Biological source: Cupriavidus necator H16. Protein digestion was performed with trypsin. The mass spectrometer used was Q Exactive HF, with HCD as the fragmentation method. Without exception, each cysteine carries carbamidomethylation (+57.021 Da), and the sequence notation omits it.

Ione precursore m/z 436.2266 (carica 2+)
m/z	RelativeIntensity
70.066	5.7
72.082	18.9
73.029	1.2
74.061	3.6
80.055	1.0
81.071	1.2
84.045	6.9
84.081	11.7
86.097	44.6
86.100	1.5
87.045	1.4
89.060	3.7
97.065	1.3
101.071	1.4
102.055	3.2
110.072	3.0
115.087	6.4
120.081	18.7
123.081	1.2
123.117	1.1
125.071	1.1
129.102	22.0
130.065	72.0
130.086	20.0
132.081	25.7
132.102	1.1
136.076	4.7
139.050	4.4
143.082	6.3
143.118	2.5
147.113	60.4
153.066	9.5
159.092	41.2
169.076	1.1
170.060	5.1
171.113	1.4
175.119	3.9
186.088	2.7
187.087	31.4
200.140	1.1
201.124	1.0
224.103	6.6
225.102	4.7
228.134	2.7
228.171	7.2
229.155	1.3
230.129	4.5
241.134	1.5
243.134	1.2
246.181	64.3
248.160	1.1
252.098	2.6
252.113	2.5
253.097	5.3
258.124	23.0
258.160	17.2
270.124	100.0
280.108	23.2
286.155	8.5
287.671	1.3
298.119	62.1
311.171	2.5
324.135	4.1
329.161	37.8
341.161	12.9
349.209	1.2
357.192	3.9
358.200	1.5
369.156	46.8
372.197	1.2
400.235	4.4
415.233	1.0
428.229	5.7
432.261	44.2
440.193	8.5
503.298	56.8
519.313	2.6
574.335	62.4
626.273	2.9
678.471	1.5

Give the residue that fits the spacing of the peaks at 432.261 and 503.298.
Observed 71.037, residue mass 71.037, matched to alanine (A).

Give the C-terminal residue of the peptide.
Lysine, i.e. K.

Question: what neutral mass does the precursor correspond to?
870.439 Da, from (m/z − 1.00728) × 2.

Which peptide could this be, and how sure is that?
[Gln->pyro-Glu]-QWAAWVK (confidence 99%)

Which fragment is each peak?
147.11 is y1 | 246.18 is y2 | 432.26 is y3 | 503.30 is y4 | 574.34 is y5 | 287.67 is y5(2+) | 298.12 is b2 | 369.16 is b3 | 440.19 is b4 | 626.27 is b5 | 129.10 is y1-H2O | 130.09 is y1-NH3 | 228.17 is y2-H2O | 229.16 is y2-NH3 | 415.23 is y3-NH3 | 372.20 is y6-NH3(2+) | 280.11 is b2-H2O | 84.05 is a1 | 270.12 is a2 | 341.16 is a3 | 115.09 is internal AA-CO | 143.08 is internal AA | 230.13 is internal WA-CO | 258.12 is internal WA | 258.16 is internal WV-CO | 286.16 is internal WV | 329.16 is internal WAA | 357.19 is internal AWV | 428.23 is internal AAWV | 72.08 is immonium V | 84.08 is immonium K-NH3 | 101.07 is immonium Q | 159.09 is immonium W

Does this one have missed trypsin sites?
The peptide contains none.

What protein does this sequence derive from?
Putative branched-chain amino acid transport protein (ABC superfamily, peri_bind) (CNECB9_4980021, A0A1K0IN95), residues 301 to 307 (other genes whose proteins hold it: 2).

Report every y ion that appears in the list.
y1, y2, y3, y4 and y5.